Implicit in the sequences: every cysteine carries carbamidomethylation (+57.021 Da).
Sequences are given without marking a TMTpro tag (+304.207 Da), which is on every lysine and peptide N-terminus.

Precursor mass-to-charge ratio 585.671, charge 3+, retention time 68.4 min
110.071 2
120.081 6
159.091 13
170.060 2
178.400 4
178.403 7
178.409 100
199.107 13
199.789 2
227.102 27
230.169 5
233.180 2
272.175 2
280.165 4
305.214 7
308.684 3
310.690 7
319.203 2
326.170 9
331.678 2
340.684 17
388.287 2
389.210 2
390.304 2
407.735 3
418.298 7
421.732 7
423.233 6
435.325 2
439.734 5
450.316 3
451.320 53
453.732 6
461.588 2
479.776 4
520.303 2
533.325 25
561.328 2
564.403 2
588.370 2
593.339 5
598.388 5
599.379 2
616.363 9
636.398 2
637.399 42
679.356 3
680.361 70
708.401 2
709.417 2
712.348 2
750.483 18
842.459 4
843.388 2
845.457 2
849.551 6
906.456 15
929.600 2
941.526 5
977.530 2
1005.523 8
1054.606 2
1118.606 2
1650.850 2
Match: LDM(ox)PEVLWK
Posterior probability: 0.99
Modified residues: oxidation on M3
Intensity explained: 59%
Bonds covered: 7 of 8
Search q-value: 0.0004
Protein: Crooked neck-like protein 1 (CRNKL1, Q9BZJ0)
Protein positions: 672-680
Protein's organism: Homo sapiens
Peak annotations:
m/z 451.320: y1
m/z 637.399: y2
m/z 319.203: y2^2+
m/z 750.483: y3
m/z 849.551: y4
m/z 418.298: b1
m/z 533.325: b2
m/z 680.361: b3
m/z 906.456: b5
m/z 1005.523: b6
m/z 1118.606: b7
m/z 310.690: y2-17^2+
m/z 616.363: b3-64
m/z 842.459: b5-64
m/z 941.526: b6-64
m/z 1054.606: b7-64
m/z 390.304: a1
m/z 977.530: a6
m/z 199.107: internal PE-28
m/z 227.102: internal PE
m/z 326.170: internal PEV
m/z 159.091: imm W
m/z 305.214: cleaved tag

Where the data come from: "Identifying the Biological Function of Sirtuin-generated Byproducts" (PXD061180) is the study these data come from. Organism(s): Homo sapiens. The digesting enzyme was trypsin. Which instrument and fragmentation? Orbitrap Fusion Lumos and HCD.